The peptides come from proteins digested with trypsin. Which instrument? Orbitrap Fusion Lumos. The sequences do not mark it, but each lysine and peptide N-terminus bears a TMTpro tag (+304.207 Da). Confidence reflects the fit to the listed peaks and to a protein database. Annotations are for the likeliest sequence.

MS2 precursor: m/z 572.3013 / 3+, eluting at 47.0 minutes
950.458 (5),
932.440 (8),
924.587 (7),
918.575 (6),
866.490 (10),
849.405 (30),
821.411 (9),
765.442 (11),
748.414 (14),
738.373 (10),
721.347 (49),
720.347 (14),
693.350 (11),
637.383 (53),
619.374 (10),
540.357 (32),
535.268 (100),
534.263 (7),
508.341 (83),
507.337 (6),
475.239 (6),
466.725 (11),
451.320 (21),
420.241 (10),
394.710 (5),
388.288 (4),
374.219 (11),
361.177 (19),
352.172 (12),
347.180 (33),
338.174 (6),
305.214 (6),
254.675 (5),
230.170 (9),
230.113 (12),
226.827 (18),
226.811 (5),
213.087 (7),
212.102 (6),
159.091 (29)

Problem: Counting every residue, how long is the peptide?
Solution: It contains 9 residues.

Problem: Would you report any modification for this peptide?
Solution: No, nothing to report.

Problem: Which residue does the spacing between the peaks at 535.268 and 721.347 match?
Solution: With a residue mass of 186.079, tryptophan (W) matches the gap of 186.079.

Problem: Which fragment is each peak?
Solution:
m/z 535.27: b(2)+
m/z 508.34: y(2)+
m/z 637.38: y(3)+
m/z 721.35: b(3)+
m/z 849.41: b(4)+
m/z 159.09: imm. W
m/z 451.32: y(1)+
m/z 748.41: y(4)-NH3+
m/z 230.11: internal-QT
m/z 765.44: y(4)+
m/z 693.35: a(3)+
m/z 374.22: y(4)-H2O++
m/z 866.49: y(5)+
m/z 420.24: b(1)+
m/z 619.37: y(3)-H2O+
m/z 821.41: a(4)+
m/z 932.44: b(5)-H2O+
m/z 212.10: internal-QT-H2O
m/z 305.21: whole tag
m/z 254.68: y(2)++
m/z 950.46: b(5)+

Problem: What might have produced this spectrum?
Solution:
1) DDWQTQEGK (0.99)

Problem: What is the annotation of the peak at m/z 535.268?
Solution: The annotation at m/z 535.268 is b(2)+, which stands for the first 2 residues (DD), charge 1+.